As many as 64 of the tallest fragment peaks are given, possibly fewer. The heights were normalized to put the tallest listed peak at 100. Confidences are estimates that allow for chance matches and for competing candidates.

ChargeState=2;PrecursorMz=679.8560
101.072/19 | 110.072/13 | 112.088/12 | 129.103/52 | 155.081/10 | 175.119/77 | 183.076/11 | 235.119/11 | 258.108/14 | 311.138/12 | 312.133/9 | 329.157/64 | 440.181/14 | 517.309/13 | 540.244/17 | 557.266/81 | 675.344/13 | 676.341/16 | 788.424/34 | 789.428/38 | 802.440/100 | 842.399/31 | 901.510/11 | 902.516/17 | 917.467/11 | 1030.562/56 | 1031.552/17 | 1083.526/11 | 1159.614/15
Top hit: RGDIDGVEQLTR
Confidence: 0.99
Not ruled out: none
PTMs: none; Molecular formula: C55H95N19O21; Calculated monoisotopic mass: 1357.6950 Da; Explained intensity: 56%; Cleavages seen: 5 of 11; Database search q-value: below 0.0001; Neutral mass: 1357.697 Da; Stretches of unproven order: R1-D3, G6-E8, Q9-T11
What each peak is:
101.072/19 imm(Q) | 110.072/13 ? | 112.088/12 imm(R-NH3) | 129.103/52 ? | 155.081/10 ? | 175.119/77 y1 | 183.076/11 ? | 235.119/11 ? | 258.108/14 internal EQ | 311.138/12 ? | 312.133/9 b3-NH3 | 329.157/64 b3 | 440.181/14 ? | 517.309/13 y4 | 540.244/17 b5-NH3 | 557.266/81 b5 | 675.344/13 ? | 676.341/16 ? | 788.424/34 ? | 789.428/38 ? | 802.440/100 y7 | 842.399/31 b8 | 901.510/11 ? | 902.516/17 ? | 917.467/11 y8 | 1030.562/56 ? | 1031.552/17 ? | 1083.526/11 ? | 1159.614/15 ?

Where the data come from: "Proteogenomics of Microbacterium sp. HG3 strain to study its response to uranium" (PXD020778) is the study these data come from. In terms of species, the sample is from Microbacterium sp. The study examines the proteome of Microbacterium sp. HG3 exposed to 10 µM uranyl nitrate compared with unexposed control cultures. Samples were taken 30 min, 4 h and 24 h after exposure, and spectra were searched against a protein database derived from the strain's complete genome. The sample: strain: HG3. Digestion: trypsin. Spectra were acquired on Q Exactive HF.